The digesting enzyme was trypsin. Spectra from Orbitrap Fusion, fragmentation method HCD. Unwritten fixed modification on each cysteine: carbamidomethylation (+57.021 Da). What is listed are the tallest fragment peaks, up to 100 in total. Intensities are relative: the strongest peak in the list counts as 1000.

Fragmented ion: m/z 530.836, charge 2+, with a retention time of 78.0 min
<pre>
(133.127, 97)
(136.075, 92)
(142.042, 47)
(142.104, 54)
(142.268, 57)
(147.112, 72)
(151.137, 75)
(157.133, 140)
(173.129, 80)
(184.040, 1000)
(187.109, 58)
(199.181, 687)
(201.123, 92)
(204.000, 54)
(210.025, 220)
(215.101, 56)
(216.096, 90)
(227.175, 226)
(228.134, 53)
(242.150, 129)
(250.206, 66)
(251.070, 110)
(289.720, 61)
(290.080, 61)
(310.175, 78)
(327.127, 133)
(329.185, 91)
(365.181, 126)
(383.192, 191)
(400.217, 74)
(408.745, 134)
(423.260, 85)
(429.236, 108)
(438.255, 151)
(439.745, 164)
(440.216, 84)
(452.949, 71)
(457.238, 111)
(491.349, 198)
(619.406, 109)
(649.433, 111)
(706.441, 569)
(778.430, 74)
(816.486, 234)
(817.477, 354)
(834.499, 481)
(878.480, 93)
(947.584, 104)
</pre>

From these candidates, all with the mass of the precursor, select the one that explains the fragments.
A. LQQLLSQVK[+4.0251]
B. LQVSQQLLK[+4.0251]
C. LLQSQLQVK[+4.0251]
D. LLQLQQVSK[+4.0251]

Answer C: LLQSQLQVK[+4.0251]. Ion matches (b and y): 4 for A, 3 for B, 8 for C and 5 for D.

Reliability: 0.99
Matched peaks: 151.137 (y1), 250.206 (y2), 491.349 (y4), 619.406 (y5), 706.441 (y6), 834.499 (y7), 947.584 (y8), 227.175 (b2), 133.127 (y1-H2O), 816.486 (y7-H2O), 817.477 (y7-NH3), 408.745 (y7-H2O++), 199.181 (a2), 216.096 (int(QS)), 228.134 (int(QV)), 242.150 (int(LQ)), 457.238 (int(LQSQ))